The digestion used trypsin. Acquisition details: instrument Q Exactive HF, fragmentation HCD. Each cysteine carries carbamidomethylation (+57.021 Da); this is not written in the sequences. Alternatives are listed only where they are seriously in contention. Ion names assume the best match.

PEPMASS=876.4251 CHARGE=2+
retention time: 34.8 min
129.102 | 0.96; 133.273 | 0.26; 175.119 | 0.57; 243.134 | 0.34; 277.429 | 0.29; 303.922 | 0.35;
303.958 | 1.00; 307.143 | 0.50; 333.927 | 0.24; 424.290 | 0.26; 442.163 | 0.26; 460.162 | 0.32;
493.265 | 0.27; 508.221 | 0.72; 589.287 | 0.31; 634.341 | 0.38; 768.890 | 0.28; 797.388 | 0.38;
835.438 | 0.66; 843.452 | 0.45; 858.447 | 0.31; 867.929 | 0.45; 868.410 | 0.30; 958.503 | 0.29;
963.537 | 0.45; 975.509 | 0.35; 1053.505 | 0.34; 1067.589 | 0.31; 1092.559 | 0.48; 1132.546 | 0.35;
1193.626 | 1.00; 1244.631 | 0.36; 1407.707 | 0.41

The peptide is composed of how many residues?
Its length is 16 residues.

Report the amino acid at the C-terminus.
It is lysine (K).

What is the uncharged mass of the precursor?
1750.836 Da, from (m/z − 1.00728) × 2.

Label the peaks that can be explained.
307.143 [y2+ +CK]; 508.221 [y4+ +SN]; 835.438 [y7+ +TLL]; 963.537 [y8+ +K]; 1092.559 [y9+ +E]; 1193.626 [y10+ +T]; 1407.707 [y12+ +DV]; 768.890 [y13++ +E]; 797.388 [y14++ +G]; 460.162 [b5+]; 1244.631 [b12+]; 129.102 [y1-H2O+]; 442.163 [b5-H2O+]; 867.929 [prec-NH3++]

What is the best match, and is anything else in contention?
SAGEDVTEKTLLSNCK [99%]

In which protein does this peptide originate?
Leucine-rich PPR motif-containing protein, mitochondrial (Lrpprc, Q6PB66), residues 1028 to 1043.